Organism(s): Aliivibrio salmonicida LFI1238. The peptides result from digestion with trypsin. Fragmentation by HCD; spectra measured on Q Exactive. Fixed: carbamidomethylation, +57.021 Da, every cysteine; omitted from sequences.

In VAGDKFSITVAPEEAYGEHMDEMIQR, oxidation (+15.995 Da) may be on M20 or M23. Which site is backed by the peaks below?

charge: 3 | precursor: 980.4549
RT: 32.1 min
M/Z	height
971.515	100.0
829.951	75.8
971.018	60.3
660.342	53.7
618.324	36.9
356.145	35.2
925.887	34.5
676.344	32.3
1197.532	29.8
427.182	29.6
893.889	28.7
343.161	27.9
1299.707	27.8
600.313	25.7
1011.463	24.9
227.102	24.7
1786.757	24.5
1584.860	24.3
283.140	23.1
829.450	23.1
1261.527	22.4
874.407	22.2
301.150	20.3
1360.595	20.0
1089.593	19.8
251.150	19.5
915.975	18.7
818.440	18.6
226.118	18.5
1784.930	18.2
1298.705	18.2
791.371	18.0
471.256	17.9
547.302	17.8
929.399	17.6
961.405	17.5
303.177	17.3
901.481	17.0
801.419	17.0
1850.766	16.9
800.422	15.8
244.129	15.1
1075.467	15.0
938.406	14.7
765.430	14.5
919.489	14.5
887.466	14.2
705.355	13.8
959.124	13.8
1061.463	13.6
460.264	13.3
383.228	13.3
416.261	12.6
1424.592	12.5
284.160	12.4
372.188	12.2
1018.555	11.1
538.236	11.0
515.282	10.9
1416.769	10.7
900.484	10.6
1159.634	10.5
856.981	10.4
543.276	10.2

With the modification on M20 there is a fit to y4 at 547.302, y5 at 676.344 and y6 at 791.371; with it on M23 there is not. The modification resides on M20; written in full, VAGDKFSITVAPEEAYGEHM[+15.9949]DEMIQR.

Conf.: 0.99
Fragment ions: 618.324 (b6), 356.145 (internal-PEE), 925.887 (y15(2+)), 676.344 (y5), 1197.532 (y10-CH4SO), 427.182 (internal-APEE), 893.889 (y15-CH4SO(2+)), 343.161 (b4), 600.313 (b6-H2O), 1011.463 (y8-CH4SO), 1786.757 (y15-CH4SO), 1261.527 (y10), 874.407 (y7-CH4SO), 301.150 (b6-NH3(2+)), 1360.595 (y11-CH4SO), 1089.593 (b11), 818.440 (b8), 791.371 (y6), 471.256 (b5), 547.302 (y4), 961.405 (y16(2+)), 303.177 (y2), 901.481 (b9-H2O), 801.419 (b8-NH3), 1850.766 (y15), 800.422 (b8-H2O), 1075.467 (y8), 938.406 (y7), 919.489 (b9), 705.355 (b7), 959.124 (precursor-CH4SO(3+)), 1061.463 (y18(2+)), 416.261 (y3), 1424.592 (y11), 372.188 (internal-AGDK), 1018.555 (b10), 538.236 (y8(2+))